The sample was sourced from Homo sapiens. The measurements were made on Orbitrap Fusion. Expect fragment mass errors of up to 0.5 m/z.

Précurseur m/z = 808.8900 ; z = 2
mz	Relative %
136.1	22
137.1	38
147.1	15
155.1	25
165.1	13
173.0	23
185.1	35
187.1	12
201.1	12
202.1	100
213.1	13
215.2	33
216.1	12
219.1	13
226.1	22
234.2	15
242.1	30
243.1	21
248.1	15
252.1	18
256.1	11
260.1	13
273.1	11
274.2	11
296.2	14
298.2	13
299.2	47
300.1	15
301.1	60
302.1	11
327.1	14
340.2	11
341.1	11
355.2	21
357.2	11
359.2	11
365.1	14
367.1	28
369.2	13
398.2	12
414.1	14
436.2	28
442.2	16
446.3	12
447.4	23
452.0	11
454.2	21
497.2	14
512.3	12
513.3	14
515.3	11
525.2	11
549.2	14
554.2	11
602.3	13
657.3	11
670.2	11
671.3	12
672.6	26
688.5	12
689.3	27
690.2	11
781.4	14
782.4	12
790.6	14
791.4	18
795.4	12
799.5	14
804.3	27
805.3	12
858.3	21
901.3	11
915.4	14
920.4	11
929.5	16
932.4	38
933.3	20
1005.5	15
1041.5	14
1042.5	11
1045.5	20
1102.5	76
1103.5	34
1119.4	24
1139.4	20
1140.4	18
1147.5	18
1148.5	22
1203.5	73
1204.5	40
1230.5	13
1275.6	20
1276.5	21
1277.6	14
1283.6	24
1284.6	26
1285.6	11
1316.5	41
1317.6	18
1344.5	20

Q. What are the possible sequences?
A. SNVLTGLQDSSTDNR(+10)
Estimated probability: 0.99

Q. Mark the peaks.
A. b2 202.1; y10 1102.5; y11 1203.5; b3 301.1; y2 299.2; y12 1316.5; y11 M+1 1204.5; y8 932.4; y1 185.1; y10 M+1 1103.5; y6 689.3; y7 804.3; y8 M+1 933.3; y9 1045.5; y12 M+1 1317.6; y3 or b4 414.1; y4-H2O or b5-H2O 497.2; y8-NH3 915.4; y5 or y11(2+) 602.3; y7 M+1 805.3; y6-H2O 671.3; b8-H2O 795.4; a3 273.1; b6-H2O 554.2; y6 M+1 690.2; b5 or y4 515.3

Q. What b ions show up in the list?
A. b2 and b3.

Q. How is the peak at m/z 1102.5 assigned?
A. m/z: 1102.5 | Ion: y10 | Description: the last 10 residues (GLQDSSTDNR), charge 1+

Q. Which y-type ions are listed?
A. y1, y2, y6, y7, y8, y9, y10, y11 and y12.

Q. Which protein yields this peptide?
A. E3 SUMO-protein ligase CBX4 (CBX4, O00257), residues 90 to 104.